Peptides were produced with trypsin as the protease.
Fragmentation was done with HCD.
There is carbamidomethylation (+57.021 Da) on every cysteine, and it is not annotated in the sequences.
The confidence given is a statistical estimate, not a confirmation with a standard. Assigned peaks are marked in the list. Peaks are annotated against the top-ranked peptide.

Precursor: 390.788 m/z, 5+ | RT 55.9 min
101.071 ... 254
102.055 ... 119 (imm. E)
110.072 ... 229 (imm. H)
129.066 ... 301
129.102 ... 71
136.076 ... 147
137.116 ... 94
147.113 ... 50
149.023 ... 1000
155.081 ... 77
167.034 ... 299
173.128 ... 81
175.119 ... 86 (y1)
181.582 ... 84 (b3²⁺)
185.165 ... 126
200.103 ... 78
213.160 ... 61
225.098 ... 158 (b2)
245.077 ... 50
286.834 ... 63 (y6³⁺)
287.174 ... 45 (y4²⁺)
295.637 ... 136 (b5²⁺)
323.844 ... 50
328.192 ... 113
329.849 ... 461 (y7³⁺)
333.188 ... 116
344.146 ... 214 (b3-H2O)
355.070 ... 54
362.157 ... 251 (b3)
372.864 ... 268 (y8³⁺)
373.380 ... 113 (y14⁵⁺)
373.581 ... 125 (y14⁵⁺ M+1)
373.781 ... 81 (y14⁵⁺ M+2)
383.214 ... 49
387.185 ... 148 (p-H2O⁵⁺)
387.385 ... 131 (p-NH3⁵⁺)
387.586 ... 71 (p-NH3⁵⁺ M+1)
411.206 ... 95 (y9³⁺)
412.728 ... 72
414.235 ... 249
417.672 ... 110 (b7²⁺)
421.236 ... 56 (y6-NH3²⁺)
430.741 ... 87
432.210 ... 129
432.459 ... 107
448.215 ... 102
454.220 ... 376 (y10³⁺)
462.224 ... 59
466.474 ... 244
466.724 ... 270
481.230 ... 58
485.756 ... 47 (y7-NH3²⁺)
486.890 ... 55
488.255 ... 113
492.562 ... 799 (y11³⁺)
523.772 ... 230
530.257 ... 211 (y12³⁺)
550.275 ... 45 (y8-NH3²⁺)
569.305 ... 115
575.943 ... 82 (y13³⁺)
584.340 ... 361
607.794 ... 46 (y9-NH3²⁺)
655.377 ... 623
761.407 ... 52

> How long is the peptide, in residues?
Residue count: 15.

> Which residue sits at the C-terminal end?
It is arginine (R).

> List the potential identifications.
SHHLDEDEERERIER
Match probability: 99%